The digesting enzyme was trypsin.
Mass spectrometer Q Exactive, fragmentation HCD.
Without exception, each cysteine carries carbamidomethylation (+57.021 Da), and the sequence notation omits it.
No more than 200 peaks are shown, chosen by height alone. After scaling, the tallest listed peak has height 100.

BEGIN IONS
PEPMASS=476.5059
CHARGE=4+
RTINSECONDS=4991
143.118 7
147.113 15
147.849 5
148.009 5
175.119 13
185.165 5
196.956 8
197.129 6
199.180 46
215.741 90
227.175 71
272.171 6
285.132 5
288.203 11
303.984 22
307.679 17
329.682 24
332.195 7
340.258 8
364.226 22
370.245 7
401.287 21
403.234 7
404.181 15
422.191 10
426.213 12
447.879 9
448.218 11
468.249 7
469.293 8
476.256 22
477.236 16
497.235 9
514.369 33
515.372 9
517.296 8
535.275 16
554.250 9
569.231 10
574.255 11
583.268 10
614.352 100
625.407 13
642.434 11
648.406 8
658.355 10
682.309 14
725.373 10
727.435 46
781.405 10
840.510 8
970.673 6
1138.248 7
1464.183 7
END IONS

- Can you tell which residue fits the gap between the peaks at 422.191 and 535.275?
  The observed gap, 113.084, agrees with the residue mass of leucine or isoleucine (L/I), 113.084.

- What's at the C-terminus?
  The residue is arginine (R).

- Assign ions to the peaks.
  514.369: y4 | 401.287: y3 | 535.275: b4 | 404.181: b3-H2O | 625.407: y5-NH3 | 175.119: y1 | 574.255: b10-NH3²⁺ | 642.434: y5 | 288.203: y2 | 422.191: b3 | 497.235: b8²⁺ | 554.250: b9²⁺ | 515.372: y4 13C | 340.258: int. LIL | 370.245: y6²⁺ | 285.132: b2

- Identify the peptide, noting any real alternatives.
  HFHIPTMENGPQLILR
Est. probability: 0.99

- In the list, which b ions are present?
  b2, b3, b4, b8 and b9.

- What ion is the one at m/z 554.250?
  Identity of m/z 554.250: b9²⁺ - the first 9 residues (HFHIPTMEN), charge 2+.

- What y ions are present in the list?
  y1, y2, y3, y4, y5 and y6.

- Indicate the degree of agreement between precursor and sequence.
  The m/z calculates to 476.5056, so the error is +0.6 ppm.